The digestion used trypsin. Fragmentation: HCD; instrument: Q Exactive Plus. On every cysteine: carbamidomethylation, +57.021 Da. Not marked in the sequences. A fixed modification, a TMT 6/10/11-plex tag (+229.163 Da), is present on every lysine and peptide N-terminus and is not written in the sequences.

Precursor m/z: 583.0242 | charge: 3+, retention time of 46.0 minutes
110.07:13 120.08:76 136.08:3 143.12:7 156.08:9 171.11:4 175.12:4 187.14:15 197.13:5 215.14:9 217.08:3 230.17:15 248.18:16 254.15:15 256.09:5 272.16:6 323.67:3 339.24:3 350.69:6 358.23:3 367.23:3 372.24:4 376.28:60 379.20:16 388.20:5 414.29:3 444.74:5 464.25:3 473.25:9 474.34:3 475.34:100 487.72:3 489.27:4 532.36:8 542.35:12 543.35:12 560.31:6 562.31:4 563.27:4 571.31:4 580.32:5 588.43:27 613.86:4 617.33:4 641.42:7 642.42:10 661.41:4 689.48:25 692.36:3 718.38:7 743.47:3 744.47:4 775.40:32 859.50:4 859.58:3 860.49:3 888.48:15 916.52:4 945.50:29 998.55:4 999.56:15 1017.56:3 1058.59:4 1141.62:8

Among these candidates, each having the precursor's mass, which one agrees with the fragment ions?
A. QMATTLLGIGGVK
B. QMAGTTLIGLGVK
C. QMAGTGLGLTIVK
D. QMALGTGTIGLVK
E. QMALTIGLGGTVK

Pick C, QMAGTGLGLTIVK.

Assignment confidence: 99%
Peaks accounted for: 475.34 [y2], 376.28 [y1], 775.40 [b6], 945.50 [b8], 588.43 [y3], 689.48 [y4], 888.48 [b7], 187.14 [LT-CO internal], 254.15 [TGL-H2O internal], 230.17 [cleaved tag], 215.14 [LT internal], 1141.62 [b10-H2O], 718.38 [b5], 143.12 [GL-CO internal], 560.31 [b3], 272.16 [TGL internal], 197.13 [LT-H2O internal], 617.33 [b4], 171.11 [GL internal], 1058.59 [b9], 489.27 [b2], 358.23 [b1], 859.58 [y6], 860.49 [a7]